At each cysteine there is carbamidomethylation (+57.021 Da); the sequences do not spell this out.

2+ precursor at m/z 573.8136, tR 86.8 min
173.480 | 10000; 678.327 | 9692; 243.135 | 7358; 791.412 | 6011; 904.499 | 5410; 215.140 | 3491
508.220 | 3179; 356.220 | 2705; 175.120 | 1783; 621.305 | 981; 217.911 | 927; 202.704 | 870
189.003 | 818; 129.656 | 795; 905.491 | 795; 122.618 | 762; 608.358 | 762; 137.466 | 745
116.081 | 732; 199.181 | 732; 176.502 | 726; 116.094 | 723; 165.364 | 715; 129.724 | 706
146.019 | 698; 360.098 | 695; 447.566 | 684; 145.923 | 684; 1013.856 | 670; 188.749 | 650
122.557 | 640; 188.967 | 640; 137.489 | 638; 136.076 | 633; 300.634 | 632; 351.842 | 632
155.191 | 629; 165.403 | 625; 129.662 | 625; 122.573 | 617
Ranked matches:
1. LELLGISMDR [very strong, 99%]
Precursor mass error: +1.0 ppm
Species: Nitratidesulfovibrio vulgaris
Neutral mass: 1145.613 Da
Order not shown by the fragments: L1-E2, S7-D9
Labelled peaks: 175.120 (y1), 508.220 (y4), 621.305 (y5), 678.327 (y6), 791.412 (y7), 904.499 (y8), 243.135 (b2), 356.220 (b3), 215.140 (a2)

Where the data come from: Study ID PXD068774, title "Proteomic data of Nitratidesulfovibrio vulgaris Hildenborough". Sample origin: Nitratidesulfovibrio vulgaris str. Hildenborough. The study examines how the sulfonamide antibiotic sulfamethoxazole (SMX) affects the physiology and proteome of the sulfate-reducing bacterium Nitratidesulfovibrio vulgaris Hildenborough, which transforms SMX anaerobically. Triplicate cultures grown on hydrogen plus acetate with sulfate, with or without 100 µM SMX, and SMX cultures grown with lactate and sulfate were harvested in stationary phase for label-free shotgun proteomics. Sample conditions: strain: Hildenborough DSM 644; material: whole cell pellet; treatment: no sulfamethoxazole; dose: 0 µM; medium: hydrogen, acetate, sulfate; time: day 31, late stationary phase; extract: tryptic digest of crude extract. Digest: trypsin. Mass spectrometer: Orbitrap Fusion. Fragmentation method: HCD.